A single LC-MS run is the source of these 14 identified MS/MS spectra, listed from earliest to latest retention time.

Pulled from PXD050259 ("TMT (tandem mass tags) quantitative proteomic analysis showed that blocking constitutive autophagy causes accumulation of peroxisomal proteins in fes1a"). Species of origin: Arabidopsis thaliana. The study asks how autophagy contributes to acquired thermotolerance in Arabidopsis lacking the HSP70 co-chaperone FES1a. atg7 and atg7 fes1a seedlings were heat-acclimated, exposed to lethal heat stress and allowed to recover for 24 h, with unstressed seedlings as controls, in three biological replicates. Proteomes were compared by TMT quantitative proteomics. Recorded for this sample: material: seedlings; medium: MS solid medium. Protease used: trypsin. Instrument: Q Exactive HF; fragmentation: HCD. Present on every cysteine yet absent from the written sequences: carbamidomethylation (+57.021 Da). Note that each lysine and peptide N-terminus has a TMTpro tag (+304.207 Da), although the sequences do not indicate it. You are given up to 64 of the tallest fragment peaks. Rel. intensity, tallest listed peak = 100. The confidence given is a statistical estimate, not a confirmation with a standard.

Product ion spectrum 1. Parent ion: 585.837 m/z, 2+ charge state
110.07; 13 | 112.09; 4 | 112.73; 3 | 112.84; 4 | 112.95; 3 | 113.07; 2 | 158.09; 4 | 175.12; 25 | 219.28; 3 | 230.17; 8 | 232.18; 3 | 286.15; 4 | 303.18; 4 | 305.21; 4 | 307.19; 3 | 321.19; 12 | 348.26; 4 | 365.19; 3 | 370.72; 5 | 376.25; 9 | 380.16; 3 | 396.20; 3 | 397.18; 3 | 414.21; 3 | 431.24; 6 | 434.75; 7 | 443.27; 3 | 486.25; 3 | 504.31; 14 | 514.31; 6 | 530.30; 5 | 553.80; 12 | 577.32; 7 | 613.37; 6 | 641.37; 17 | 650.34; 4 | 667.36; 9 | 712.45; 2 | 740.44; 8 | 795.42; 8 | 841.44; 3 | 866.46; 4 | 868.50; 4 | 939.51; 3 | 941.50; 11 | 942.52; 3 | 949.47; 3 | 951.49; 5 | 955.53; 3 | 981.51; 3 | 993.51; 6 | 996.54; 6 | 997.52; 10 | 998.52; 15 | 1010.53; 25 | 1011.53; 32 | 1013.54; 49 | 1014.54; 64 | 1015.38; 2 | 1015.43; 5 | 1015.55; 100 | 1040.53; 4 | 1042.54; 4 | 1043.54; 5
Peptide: AQHVQQR, probability 99%
Elemental formula: C43[13C]7H84N16[15N]2O14
Intensity explained: 29%
Bonds covered: 6 of 6
Residues the ladder does not order: none
Peak identities:
110.07	imm(H)
112.09	imm(R-NH3)
158.09	y1-NH3+
175.12	y1+
286.15	y2-NH3+
303.18	y2+
305.21	tag ion
348.26	a1+
365.19	internal QHV
370.72	b4++
376.25	b1+
414.21	y3-NH3+
431.24	y3+
434.75	b5++
504.31	b2+
530.30	y4+
577.32	prec-NH3++
613.37	a3+
641.37	b3+
650.34	y5-NH3+
667.36	y5+
712.45	a4+
740.44	b4+
795.42	y6+
868.50	b5+

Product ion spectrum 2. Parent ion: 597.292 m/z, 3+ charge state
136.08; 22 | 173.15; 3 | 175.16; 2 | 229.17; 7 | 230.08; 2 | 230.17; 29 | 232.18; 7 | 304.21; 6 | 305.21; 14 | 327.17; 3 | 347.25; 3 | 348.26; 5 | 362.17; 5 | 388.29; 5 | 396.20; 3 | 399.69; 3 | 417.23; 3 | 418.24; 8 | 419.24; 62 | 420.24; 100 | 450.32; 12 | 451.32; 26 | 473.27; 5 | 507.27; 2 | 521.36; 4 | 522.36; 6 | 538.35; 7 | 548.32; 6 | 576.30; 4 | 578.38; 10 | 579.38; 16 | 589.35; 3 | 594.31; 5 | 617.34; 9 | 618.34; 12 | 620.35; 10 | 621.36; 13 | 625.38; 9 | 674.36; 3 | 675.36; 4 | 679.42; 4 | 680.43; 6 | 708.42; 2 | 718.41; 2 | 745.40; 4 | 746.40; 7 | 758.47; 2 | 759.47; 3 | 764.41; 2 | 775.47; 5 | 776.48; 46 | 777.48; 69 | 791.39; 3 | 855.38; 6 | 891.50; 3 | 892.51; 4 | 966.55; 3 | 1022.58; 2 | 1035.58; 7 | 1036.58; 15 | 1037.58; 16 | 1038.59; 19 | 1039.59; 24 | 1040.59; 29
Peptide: DSSM[Oxidation]GGYM[Oxidation]SSK, probability 99%
Elemental formula: C61[13C]14H122N14[15N]4O27S2
Intensity explained: 27%
Bonds covered: 7 of 10
Residues the ladder does not order: M4-G6, Y7-M8
Peak identities:
136.08	imm(Y)
305.21	tag ion
420.24	b1+
451.32	y1+
507.27	b2+
538.35	y2+
576.30	b3-H2O+
594.31	b3+
625.38	y3+
708.42	y4-CH4SO+
791.39	b6-CH4SO+
855.38	b6+

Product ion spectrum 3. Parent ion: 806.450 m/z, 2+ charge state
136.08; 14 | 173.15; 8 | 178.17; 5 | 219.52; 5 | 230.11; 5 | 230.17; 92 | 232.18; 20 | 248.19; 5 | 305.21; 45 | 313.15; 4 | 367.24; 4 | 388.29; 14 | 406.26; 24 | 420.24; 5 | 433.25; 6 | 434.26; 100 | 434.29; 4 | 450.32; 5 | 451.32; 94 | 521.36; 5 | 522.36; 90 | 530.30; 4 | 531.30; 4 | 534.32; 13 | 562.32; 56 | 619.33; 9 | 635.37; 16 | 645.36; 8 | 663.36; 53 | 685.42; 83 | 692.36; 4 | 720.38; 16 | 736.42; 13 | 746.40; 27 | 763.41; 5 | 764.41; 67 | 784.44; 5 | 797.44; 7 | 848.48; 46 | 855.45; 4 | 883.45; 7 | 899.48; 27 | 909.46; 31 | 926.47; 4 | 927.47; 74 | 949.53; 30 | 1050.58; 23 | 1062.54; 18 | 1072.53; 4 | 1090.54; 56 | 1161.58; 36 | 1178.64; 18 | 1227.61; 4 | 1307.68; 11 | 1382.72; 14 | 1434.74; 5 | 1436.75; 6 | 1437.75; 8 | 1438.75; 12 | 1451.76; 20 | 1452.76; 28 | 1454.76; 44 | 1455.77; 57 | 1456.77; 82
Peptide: EQTTYYAK, probability 99%
Elemental formula: C61[13C]14H116N12[15N]4O22
Intensity explained: 67%
Bonds covered: 7 of 7
Residues the ladder does not order: none
Peak identities:
136.08	imm(Y)
230.11	internal QT
305.21	tag ion
406.26	a1+
434.26	b1+
434.29	y1-NH3+
451.32	y1+
522.36	y2+
534.32	a2+
562.32	b2+
635.37	a3+
645.36	b3-H2O+
663.36	b3+
685.42	y3+
736.42	a4+
746.40	b4-H2O+
764.41	b4+
797.44	prec-H2O++
848.48	y4+
899.48	a5+
909.46	b5-H2O+
927.47	b5+
949.53	y5+
1050.58	y6+
1062.54	a6+
1072.53	b6-H2O+
1090.54	b6+
1161.58	b7+
1178.64	y7+

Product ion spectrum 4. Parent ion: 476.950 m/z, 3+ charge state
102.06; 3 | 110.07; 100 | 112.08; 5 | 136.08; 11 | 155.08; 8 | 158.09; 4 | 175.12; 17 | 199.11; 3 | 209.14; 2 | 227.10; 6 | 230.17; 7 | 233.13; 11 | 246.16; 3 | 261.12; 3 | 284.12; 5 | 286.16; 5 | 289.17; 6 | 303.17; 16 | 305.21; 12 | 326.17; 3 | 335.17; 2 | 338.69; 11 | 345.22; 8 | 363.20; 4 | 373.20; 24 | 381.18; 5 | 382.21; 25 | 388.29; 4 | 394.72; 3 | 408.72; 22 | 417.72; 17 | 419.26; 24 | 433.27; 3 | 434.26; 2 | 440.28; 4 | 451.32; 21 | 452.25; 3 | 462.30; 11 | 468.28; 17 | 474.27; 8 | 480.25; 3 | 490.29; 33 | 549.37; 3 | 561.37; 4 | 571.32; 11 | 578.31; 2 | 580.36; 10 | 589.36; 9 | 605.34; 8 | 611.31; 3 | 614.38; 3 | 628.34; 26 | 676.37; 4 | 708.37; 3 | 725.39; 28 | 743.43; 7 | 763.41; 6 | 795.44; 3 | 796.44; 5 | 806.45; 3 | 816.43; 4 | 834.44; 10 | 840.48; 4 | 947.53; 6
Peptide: NAVPYEK, probability 98%
Elemental formula: C53[13C]14H107N11[15N]4O18
Intensity explained: 23%
Bonds covered: 6 of 6
Residues the ladder does not order: none
Peak identities:
102.06	imm(E)
136.08	imm(Y)
305.21	tag ion
419.26	b1+
451.32	y1+
462.30	a2+
490.29	b2+
561.37	a3+
580.36	y2+
589.36	b3+
743.43	y3+
840.48	y4+
Probably co-isolated: YHASAIHVPGPEVAR (4+), giving y1+ 175.12, y2+ 246.16, y3+ 345.22, y4+ 474.27, y5+ 571.32, b2+ 605.34, y6+ 628.34, b3+ 676.37, y7+ 725.39, b4+ 763.41, b5+ 834.44, b6+ 947.53

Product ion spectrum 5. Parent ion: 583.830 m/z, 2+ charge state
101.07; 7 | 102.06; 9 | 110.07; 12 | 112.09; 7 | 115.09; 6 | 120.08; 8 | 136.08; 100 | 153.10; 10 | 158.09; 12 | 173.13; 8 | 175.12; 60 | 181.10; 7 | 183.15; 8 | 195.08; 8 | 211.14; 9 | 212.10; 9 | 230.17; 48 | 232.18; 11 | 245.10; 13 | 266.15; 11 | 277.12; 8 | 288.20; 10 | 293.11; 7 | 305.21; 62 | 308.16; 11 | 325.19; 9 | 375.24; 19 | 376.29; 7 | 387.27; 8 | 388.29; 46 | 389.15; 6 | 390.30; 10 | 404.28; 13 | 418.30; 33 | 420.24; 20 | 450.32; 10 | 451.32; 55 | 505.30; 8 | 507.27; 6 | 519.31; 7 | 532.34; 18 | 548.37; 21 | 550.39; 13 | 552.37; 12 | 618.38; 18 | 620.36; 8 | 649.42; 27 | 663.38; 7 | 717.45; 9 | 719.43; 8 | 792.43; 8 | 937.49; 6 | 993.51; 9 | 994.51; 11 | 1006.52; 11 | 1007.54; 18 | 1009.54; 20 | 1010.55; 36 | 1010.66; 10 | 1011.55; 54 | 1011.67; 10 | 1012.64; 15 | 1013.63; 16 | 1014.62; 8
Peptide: VQMESIR, probability 90%
Elemental formula: C43[13C]7H88N12[15N]2O15S
Intensity explained: 22%
Bonds covered: 6 of 6
Residues the ladder does not order: none
Peak identities:
101.07	imm(Q)
102.06	imm(E)
112.09	imm(R-NH3)
158.09	y1-NH3+
175.12	y1+
288.20	y2+
305.21	tag ion
375.24	y3+
376.29	a1+
404.28	b1+
532.34	b2+
663.38	b3+
792.43	b4+

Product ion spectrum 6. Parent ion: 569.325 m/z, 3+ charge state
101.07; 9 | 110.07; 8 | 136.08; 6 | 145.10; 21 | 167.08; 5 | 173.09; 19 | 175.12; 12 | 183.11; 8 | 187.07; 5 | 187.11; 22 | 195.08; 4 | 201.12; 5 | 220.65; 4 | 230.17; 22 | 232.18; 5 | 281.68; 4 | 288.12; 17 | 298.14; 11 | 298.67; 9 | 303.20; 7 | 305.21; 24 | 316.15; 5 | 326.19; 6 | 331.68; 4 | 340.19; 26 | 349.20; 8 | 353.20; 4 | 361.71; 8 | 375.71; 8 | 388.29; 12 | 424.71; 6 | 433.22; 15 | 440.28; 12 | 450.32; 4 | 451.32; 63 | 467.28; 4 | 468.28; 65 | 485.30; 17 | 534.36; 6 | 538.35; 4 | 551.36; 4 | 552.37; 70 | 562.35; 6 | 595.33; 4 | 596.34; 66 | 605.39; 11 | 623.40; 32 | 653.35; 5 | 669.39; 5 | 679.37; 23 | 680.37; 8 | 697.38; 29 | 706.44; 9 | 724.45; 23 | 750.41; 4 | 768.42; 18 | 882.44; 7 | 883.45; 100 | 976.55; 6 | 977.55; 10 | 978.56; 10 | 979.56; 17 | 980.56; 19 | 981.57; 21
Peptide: YQTADVTATK, probability 99%
Elemental formula: C63[13C]14H126N14[15N]4O24
Intensity explained: 67%
Bonds covered: 9 of 9
From protein: DEAD-box ATP-dependent RNA helicase 12 (RH12, Q9M2E0)
Residues: 113-122
Residues the ladder does not order: none
Peak identities:
101.07	imm(Q)
136.08	imm(Y)
145.10	internal TA-CO
173.09	internal TA
183.11	internal VT-H2O
187.07	internal AD
201.12	internal VT
288.12	internal TAD
298.14	internal DVT-H2O
303.20	y3-H2O++
305.21	tag ion
316.15	internal DVT
440.28	a1+
451.32	y1+
468.28	b1+
534.36	y2-H2O+
552.37	y2+
596.34	b2+
605.39	y3-H2O+
623.40	y3+
669.39	a3+
679.37	b3-H2O+
697.38	b3+
706.44	y4-H2O+
724.45	y4+
750.41	b4-H2O+
768.42	b4+
883.45	b5+

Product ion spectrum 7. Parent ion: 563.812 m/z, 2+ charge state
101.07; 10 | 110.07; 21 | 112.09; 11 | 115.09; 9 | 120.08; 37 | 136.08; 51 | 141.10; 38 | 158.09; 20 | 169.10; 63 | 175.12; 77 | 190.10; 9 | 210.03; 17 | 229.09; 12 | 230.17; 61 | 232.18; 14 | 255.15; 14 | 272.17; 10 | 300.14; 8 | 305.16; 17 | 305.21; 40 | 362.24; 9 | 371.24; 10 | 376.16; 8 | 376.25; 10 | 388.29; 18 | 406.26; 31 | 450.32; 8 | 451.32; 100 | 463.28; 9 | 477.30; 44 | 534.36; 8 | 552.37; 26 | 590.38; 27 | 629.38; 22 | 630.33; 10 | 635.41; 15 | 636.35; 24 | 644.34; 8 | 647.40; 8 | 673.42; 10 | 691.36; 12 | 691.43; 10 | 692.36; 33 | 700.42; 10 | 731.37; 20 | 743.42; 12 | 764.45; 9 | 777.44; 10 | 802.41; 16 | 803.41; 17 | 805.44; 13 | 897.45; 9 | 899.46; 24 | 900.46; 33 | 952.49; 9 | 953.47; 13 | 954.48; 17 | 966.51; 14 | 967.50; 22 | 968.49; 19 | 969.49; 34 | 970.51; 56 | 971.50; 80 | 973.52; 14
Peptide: GESGGLFR, probability 98%
Elemental formula: C43[13C]7H80N12[15N]2O15
Intensity explained: 21%
Bonds covered: 5 of 7
From protein: (thale cress) hypothetical protein (At1g21670, A0A178WNC1)
Residues: 524-531
Residues the ladder does not order: S3-G5
Peak identities:
112.09	imm(R-NH3)
120.08	imm(F)
158.09	y1-NH3+
175.12	y1+
305.16	y2-NH3+
305.21	tag ion
362.24	b1+
463.28	a2+
636.35	y6+
692.36	b5+
777.44	a6+
805.44	b6+
Probably co-isolated: TALTPPASGSEVPR (3+), giving y2+ 272.17, y3+ 371.24, b2+ 477.30, b3+ 590.38, y6+ 644.34, b4+ 691.43, y7+ 731.37, y8+ 802.41, y9+ 899.46

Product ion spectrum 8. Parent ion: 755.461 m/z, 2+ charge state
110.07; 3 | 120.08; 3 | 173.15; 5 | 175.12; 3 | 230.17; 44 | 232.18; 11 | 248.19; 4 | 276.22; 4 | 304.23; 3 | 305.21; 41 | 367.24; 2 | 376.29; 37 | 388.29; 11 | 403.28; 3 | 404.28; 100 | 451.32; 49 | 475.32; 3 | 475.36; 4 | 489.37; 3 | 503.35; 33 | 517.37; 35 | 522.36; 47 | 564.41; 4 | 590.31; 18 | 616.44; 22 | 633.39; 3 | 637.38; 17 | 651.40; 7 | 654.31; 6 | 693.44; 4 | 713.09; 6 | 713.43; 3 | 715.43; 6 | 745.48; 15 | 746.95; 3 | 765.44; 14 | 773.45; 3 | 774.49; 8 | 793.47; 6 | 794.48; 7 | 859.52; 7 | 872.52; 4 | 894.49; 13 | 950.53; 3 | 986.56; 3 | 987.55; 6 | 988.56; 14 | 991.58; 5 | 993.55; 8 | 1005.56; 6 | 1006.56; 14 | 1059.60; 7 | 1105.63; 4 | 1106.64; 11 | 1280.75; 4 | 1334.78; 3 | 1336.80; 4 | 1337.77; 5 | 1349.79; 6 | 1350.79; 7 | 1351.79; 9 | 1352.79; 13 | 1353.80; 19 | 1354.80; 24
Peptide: VLVENEAK, probability 99%
Elemental formula: C55[13C]14H118N12[15N]4O20
Intensity explained: 55%
Bonds covered: 7 of 7
Residues the ladder does not order: none
Peak identities:
305.21	tag ion
376.29	a1+
404.28	b1+
451.32	y1+
489.37	a2+
517.37	b2+
522.36	y2+
616.44	b3+
633.39	y3-H2O+
651.40	y3+
745.48	b4+
746.95	prec-NH3++
765.44	y4+
859.52	b5+
894.49	y5+
988.56	b6+
993.55	y6+
1059.60	b7+
1106.64	y7+

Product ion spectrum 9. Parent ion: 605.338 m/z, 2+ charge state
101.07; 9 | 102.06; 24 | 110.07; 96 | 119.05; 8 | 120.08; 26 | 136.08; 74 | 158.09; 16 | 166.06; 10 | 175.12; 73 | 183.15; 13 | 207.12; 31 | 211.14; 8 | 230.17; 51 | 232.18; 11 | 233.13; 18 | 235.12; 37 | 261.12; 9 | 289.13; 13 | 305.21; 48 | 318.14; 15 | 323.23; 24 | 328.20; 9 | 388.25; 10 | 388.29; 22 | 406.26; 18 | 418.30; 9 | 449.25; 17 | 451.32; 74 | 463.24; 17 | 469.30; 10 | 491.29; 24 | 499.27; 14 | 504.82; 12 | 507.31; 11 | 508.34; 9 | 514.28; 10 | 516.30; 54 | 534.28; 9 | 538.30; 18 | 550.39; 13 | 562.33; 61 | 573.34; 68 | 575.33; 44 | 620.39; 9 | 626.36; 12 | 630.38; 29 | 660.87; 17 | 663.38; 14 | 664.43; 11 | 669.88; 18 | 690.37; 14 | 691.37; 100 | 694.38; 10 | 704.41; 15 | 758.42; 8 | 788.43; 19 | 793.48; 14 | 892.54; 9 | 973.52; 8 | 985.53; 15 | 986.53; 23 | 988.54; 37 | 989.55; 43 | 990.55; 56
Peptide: M[Oxidation]LEPIMR, probability 90%
Elemental formula: C46[13C]7H93N11[15N]2O14S2
Intensity explained: 22%
Bonds covered: 3 of 6
Residues the ladder does not order: L2-E3, P4-M6
Peak identities:
102.06	imm(E)
158.09	y1-NH3+
175.12	y1+
289.13	y2-NH3+
305.21	tag ion
499.27	y4-NH3+
516.30	y4+
573.34	prec-CH4SO++
630.38	b3-CH4SO+
694.38	b3+
758.42	y6+

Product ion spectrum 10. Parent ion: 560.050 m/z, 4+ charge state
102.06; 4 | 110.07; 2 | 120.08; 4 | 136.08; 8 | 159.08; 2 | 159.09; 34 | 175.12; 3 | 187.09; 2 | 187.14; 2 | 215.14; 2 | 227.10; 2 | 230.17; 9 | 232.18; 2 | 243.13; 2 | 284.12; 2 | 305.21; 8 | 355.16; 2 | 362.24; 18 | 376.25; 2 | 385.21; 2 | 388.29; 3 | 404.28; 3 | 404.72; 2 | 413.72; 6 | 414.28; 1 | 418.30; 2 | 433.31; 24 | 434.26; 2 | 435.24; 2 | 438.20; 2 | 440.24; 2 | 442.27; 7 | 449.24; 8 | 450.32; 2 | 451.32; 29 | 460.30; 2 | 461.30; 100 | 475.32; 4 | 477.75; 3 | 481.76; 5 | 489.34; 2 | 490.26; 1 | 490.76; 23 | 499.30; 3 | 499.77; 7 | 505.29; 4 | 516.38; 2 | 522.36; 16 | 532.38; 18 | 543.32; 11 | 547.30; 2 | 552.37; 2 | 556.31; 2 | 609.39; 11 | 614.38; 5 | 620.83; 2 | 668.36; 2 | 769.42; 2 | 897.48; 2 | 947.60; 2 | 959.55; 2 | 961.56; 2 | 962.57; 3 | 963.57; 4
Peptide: HTPEGATLESDWSAK, probability 99%
Elemental formula: C86[13C]14H155N21[15N]4O32
Intensity explained: 47%
Bonds covered: 11 of 14
Residues the ladder does not order: P3-E4, S10-W12
Peak identities:
102.06	imm(E)
110.07	imm(H)
159.09	imm(W)
284.12	internal PEG
305.21	tag ion
355.16	internal PEGA
385.21	b4++
404.72	b5-H2O++
413.72	b5++
414.28	a1+
433.31	y1-H2O+
440.24	b6-H2O++
442.27	b1+
449.24	b6++
451.32	y1+
490.26	y6-H2O++
490.76	b7-H2O++
499.77	b7++
522.36	y2+
543.32	b2+
547.30	b8-H2O++
556.31	b8++
609.39	y3+
620.83	b9++
769.42	b4+
897.48	b6+

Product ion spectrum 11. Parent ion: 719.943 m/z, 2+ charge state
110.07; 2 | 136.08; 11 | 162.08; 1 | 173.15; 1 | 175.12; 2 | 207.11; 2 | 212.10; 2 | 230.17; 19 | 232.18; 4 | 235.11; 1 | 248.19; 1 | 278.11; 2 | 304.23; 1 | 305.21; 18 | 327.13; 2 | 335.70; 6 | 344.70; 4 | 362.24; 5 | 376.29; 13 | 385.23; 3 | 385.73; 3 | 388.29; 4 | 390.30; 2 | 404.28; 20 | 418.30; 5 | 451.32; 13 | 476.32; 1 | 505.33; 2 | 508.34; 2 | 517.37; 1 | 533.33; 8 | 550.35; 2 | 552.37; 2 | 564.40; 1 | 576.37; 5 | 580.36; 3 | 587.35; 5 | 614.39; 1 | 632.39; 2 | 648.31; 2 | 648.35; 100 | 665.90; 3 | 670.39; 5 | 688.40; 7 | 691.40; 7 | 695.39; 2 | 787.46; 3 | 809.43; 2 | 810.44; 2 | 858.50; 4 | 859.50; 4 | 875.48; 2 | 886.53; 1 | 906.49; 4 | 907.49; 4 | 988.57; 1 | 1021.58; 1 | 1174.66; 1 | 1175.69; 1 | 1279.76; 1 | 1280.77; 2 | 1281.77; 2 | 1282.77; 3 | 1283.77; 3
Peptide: IVDENLK, probability 90%
Elemental formula: C52[13C]14H113N11[15N]4O19
Intensity explained: 14%
Bonds covered: 5 of 6
From protein: Histidine--tRNA ligase, cytoplasmic (At3g02760, F4IYF8)
Residues: 280-286
Residues the ladder does not order: E4-N5
Peak identities:
305.21	tag ion
390.30	a1+
418.30	b1+
451.32	y1+
517.37	b2+
564.40	y2+
614.39	b3-H2O+
632.39	b3+
875.48	b5+
988.57	b6+
1021.58	y6+
Probably co-isolated: GPQTVAYNLPNDEK (3+), giving y2+ 580.36, b3+ 587.35, b4+ 688.40, y3+ 695.39, b5+ 787.46, y4+ 809.43, b6+ 858.50, y5+ 906.49

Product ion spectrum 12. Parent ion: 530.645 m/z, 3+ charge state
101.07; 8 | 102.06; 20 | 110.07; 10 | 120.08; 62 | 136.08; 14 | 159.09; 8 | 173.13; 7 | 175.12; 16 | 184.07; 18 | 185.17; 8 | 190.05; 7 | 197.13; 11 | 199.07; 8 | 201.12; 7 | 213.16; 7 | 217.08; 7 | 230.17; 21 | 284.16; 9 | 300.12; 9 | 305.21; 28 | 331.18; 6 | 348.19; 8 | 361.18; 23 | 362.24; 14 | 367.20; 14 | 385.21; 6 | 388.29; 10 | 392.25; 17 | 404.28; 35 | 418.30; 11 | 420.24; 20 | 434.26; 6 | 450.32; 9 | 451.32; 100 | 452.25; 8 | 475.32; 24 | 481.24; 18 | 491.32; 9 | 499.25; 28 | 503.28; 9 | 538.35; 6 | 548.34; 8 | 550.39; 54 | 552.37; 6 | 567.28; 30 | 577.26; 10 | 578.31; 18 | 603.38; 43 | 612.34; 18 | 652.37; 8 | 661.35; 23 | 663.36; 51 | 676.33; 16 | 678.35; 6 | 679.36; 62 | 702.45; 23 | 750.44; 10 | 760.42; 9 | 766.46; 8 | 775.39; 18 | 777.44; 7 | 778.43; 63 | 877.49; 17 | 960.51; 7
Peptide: GIQVIVVTDGER, probability 99%
Elemental formula: C63[13C]7H121N17[15N]2O22
Intensity explained: 20%
Bonds covered: 9 of 11
Residues the ladder does not order: T8-D9, G10-E11
Peak identities:
101.07	imm(Q)
102.06	imm(E)
175.12	y1+
305.21	tag ion
361.18	y3+
362.24	b1+
475.32	b2+
577.26	y5+
603.38	b3+
676.33	y6+
702.45	b4+
775.39	y7+

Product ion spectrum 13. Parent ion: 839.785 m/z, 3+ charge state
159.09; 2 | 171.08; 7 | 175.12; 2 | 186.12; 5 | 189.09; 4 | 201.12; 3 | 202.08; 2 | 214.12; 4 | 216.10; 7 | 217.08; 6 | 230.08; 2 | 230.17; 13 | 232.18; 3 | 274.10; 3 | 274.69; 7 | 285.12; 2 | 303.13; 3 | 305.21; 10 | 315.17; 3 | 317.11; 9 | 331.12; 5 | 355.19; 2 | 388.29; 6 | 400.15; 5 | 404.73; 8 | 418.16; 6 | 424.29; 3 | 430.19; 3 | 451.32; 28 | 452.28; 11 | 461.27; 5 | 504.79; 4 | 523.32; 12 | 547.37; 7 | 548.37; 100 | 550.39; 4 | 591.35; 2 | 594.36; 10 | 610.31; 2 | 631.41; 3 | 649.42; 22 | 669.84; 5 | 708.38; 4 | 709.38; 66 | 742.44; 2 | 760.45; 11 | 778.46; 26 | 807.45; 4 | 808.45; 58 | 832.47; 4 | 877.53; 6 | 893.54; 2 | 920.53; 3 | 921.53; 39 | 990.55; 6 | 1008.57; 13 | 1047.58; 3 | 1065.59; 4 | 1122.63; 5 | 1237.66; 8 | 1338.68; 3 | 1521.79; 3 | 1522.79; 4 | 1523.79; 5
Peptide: FAADVLSGGDTSTNVETPK, probability 99%
Elemental formula: C97[13C]14H179N23[15N]4O38
Intensity explained: 81%
Bonds covered: 14 of 18
Residues the ladder does not order: G9-T11, S12-N14
Peak identities:
171.08	internal TS-H2O
186.12	internal NV-CO
189.09	internal TS
201.12	internal LS
202.08	internal SGG
214.12	internal NV
216.10	internal TN
217.08	internal DT
230.08	internal GGD
274.10	internal GDT
274.69	y2++
285.12	internal STN-H2O
303.13	internal STN
305.21	tag ion
315.17	internal TNV
317.11	internal SGGD
331.12	internal GGDT
424.29	a1+
451.32	y1+
452.28	b1+
523.32	b2+
548.37	y2+
594.36	b3+
631.41	y3-H2O+
649.42	y3+
709.38	b4+
760.45	y4-H2O+
778.46	y4+
808.45	b5+
877.53	y5+
893.54	a6+
921.53	b6+
990.55	b7-H2O+
1008.57	b7+
1047.58	b8-H2O+
1065.59	b8+
1338.68	b11+

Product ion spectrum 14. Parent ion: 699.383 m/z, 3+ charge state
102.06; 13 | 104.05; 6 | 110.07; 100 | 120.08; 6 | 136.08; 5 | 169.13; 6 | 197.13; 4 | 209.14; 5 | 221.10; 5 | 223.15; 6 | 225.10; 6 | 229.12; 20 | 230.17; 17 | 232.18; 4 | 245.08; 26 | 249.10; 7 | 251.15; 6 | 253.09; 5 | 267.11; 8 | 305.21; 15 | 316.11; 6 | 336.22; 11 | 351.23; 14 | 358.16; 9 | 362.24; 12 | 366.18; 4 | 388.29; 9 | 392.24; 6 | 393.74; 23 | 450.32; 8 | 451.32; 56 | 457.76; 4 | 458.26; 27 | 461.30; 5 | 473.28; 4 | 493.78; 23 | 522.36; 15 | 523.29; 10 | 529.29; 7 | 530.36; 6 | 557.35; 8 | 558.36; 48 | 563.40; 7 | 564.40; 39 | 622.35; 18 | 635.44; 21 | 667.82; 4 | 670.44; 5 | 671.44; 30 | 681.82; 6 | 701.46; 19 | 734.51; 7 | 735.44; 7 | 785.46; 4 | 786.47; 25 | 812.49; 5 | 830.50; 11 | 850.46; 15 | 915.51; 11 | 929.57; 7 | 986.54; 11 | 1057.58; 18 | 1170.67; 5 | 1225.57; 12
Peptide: SMVIDMEDHVLKA, probability 99%
Elemental formula: C79[13C]14H156N18[15N]4O27S2
Intensity explained: 29%
Bonds covered: 9 of 12
Residues the ladder does not order: M6-D8, K12-A13
Peak identities:
102.06	imm(E)
104.05	imm(M)
110.07	imm(H)
305.21	tag ion
392.24	b1+
522.36	y2+
523.29	b2+
622.35	b3+
635.44	y3+
681.82	b9++
734.51	y4+
735.44	b4+
850.46	b5+
1225.57	b8+